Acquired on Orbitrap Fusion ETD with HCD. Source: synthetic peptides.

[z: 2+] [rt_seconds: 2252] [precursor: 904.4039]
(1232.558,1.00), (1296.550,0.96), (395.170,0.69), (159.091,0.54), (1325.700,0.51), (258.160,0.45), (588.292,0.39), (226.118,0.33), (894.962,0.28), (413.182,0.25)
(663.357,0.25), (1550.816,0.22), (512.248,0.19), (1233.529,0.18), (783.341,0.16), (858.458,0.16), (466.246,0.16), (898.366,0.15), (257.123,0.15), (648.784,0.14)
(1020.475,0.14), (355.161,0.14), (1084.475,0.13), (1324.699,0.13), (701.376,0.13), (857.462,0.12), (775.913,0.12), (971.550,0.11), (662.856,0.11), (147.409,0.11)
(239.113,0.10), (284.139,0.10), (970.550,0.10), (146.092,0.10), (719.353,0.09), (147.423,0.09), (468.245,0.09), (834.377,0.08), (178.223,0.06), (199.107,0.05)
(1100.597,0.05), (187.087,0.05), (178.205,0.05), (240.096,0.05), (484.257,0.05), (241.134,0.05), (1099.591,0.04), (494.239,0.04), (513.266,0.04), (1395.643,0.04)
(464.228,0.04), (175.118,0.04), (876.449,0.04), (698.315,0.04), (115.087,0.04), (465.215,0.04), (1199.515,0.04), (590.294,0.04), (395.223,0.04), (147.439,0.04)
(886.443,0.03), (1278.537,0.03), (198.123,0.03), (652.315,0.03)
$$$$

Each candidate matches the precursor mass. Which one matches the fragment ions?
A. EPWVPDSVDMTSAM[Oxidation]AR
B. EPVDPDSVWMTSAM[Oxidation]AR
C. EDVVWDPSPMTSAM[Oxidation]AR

EPWVPDSVDMTSAM[Oxidation]AR, option A. Matched fragment ions of the b and y series: 13 for A, 4 for B and 4 for C.

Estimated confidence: highly likely
Matched peaks: y1 at 175.118; y4 at 464.228; y6 at 652.315; y7 at 783.341; y8 at 898.366; y10 at 1084.475; y11 at 1199.515; y12 at 1296.550; y12++ at 648.784; y13 at 1395.643; y13++ at 698.315; b3 at 413.182; b4 at 512.248; y7-CH4SO at 719.353; y8-CH4SO at 834.377; y10-CH4SO at 1020.475; y12-CH4SO at 1232.558; y12-H2O at 1278.537; b3-H2O at 395.170; b4-H2O at 494.239; a2 at 199.107; a4 at 484.257; W immonium at 159.091